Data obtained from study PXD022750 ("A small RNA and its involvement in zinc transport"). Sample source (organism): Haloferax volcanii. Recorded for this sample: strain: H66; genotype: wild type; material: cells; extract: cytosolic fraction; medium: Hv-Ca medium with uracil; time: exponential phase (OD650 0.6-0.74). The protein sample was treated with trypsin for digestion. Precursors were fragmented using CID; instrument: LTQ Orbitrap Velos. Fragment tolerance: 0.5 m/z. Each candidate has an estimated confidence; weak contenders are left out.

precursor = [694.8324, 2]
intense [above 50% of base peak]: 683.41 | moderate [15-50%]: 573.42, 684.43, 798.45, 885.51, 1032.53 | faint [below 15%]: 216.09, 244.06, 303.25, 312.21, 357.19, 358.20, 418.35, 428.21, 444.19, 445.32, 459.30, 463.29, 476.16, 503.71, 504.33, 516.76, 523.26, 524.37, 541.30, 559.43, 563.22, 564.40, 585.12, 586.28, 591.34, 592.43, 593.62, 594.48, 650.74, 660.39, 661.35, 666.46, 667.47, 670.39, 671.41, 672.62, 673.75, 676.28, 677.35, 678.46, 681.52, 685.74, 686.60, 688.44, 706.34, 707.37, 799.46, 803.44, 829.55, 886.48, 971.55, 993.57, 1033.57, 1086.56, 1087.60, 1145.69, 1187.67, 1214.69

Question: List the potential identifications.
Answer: GWLFSDPPADQR 0.99

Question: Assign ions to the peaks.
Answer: 244.06 b2, 303.25 y2, 357.19 b3, 358.20 b3 iso1, 504.33 b4, 516.76 y9^2, 573.42 b5-18 or y10^2, 586.28 y5, 591.34 b5, 592.43 b5 iso1, 683.41 y6, 684.43 y6 iso1, 685.74 p-18^2, 688.44 b6-18, 706.34 b6, 707.37 b6 iso1, 798.45 y7, 799.46 y7 iso1, 803.44 b7, 885.51 y8, 886.48 y8 iso1, 971.55 b9, 1032.53 y9, 1033.57 y9 iso1, 1086.56 b10, 1087.60 b10 iso1, 1145.69 y10

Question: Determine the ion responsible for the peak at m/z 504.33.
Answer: The signal at m/z 504.33 is annotated b4: the first 4 residues (GWLF), charge 1+.

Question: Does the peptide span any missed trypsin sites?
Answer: None present.

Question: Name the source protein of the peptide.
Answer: Lipoprotein (FQA18_04680, A0A558GDC5), residues 62 to 73 (not unique: other genes encoding it, 2).

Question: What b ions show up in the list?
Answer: b2, b3, b4, b5, b6, b7, b9 and b10.